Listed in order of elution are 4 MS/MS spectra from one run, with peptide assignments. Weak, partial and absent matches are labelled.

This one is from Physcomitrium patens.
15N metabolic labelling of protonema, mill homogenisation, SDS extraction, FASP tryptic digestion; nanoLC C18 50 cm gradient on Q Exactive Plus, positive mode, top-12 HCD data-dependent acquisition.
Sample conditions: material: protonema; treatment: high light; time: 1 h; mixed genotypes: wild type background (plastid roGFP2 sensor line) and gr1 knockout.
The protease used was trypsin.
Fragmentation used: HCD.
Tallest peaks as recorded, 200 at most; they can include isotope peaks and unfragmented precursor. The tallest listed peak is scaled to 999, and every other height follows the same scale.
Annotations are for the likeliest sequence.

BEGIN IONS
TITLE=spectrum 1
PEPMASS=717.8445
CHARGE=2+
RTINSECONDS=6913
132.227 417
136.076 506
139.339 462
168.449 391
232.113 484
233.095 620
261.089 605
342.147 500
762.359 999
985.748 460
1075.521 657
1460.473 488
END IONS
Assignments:
m/z 762.359: y8
m/z 1075.521: y11 +EAL
m/z 261.089: b2 +EM
m/z 342.147: b3-H2O
m/z 233.095: a2
ID: EMVEALGEVGGDTK
Probability: 60%
Close rivals: none of these (40%)
Observed mass: 1433.674 Da

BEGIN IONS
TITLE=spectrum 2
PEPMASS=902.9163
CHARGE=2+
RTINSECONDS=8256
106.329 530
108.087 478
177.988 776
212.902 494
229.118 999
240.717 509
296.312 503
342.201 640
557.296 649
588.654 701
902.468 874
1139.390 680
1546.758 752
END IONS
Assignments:
m/z 557.296: y5
m/z 229.118: b2 +DL
m/z 342.201: b3 +L
ID: DLLLQC(cam)C(cam)TDEAPDVR
Probability: 45%
Close rivals: none of these (55%)
Observed mass: 1803.818 Da

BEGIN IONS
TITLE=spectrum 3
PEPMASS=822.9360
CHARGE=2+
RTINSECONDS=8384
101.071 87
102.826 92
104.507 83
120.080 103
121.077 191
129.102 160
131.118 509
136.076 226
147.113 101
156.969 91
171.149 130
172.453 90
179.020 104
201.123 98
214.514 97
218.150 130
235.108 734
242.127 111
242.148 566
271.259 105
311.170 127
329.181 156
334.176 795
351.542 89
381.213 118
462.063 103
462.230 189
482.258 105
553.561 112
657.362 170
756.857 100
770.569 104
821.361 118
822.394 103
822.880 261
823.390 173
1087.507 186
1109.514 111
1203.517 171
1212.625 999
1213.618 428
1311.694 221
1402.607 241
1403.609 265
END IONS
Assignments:
m/z 657.362: y6
m/z 1212.625: y11
m/z 1311.694: y12 +V
m/z 235.108: b2 +YA
m/z 334.176: b3 +V
m/z 311.170: int(LTN-H2O)
m/z 329.181: int(LTN)
m/z 136.076: immonium Y
ID: YAVVPDETIGPLTNR
Probability: 80%
Close rivals: none of these (20%)
Observed mass: 1643.857 Da

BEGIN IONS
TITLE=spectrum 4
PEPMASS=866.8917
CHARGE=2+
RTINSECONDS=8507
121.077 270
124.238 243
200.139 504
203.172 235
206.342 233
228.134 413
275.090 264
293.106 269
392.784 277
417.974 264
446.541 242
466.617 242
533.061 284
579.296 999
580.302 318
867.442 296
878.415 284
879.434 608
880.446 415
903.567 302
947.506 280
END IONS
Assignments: -
ID: no peptide assigned
Observed mass: 1731.769 Da